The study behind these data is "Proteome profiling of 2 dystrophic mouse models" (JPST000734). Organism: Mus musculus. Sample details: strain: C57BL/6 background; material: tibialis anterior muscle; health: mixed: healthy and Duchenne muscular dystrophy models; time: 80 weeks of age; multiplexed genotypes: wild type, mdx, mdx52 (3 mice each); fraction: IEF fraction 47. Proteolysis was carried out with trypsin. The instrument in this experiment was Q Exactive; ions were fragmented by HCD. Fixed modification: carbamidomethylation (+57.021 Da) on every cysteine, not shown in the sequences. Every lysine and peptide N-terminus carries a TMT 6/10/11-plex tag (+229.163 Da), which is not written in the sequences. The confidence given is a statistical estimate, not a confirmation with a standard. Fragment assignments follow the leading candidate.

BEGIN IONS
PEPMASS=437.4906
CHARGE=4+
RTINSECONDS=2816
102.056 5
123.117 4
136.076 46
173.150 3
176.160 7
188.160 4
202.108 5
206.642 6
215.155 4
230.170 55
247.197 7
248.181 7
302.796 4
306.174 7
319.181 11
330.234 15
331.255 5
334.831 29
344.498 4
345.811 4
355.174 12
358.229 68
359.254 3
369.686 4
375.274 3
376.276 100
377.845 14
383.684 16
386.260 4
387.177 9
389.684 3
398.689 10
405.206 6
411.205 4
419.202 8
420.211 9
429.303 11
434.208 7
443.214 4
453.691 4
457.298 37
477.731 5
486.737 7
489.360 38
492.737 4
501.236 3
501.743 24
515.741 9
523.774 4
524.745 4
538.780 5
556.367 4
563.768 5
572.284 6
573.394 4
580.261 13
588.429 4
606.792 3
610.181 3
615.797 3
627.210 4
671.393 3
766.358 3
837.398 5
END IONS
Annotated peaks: no ion series assigned
Top hit: not identified
Neutral mass: 1745.933 Da